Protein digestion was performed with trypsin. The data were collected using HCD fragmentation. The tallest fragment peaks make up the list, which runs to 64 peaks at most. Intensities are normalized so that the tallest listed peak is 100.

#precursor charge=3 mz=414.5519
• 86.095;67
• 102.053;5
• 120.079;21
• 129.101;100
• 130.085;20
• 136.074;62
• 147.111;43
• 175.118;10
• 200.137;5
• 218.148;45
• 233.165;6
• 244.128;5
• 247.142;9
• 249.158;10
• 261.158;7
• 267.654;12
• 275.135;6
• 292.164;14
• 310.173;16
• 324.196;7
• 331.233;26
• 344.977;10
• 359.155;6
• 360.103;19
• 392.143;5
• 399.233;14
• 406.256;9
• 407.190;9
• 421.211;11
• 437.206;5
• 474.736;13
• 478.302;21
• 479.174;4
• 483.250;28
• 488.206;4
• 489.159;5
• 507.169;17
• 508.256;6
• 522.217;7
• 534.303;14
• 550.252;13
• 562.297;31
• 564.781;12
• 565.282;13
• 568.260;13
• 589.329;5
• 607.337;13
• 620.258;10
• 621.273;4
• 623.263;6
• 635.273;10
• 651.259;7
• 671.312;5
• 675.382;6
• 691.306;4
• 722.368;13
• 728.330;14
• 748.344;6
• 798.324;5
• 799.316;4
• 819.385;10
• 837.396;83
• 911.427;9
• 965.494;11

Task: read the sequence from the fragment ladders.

Precursor m/z = 414.5519, charge = 3+, neutral mass = 1240.634 Da.

We read the y series from the C-terminus, starting from water plus a proton (19.018):
y1 147.111: +128.093 = K
y2 218.148: +71.037 = A
y3 331.233: +113.085 = L/I
y4 478.302: +147.069 = F
y5 607.337: +129.035 = E
y6 722.368: +115.031 = D
y7 837.396: +115.028 = D
y8 965.494: +128.098 = K
From the last y ion to the whole peptide (MH+): 276.15 = possibly L/I + Y (order not shown)

Putting the steps together: {276.15}KDDEFLAK. This is not a full sequence. I and L are not distinguished.

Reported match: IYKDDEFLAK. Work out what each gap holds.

- IY: calculated 276.147, observed 276.15
Peptide mass: 1240.634 Da (calculated).

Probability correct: 0.99
Labelled peaks:
immonium L/I: 86.10
immonium E: 102.05
immonium F: 120.08
y1-H2O: 129.10
y1-NH3: 130.09
immonium Y: 136.07
y1: 147.11
y2-H2O: 200.14
y2: 218.15
internal FL-CO: 233.17
internal KD: 244.13
a2: 249.16
internal FL: 261.16
internal YK: 292.16
y3: 331.23
internal KDD: 359.16
internal DDE: 360.10
internal DEF: 392.14
internal YKD: 407.19
y8-NH3^2: 474.74
y4: 478.30
y8^2: 483.25
internal DDEF: 507.17
internal YKDD: 522.22
y9^2: 564.78
y9^2 isotope: 565.28
y5-H2O: 589.33
y5: 607.34
y6: 722.37
y7-H2O: 819.39
y7: 837.40
b7: 911.43
y8: 965.49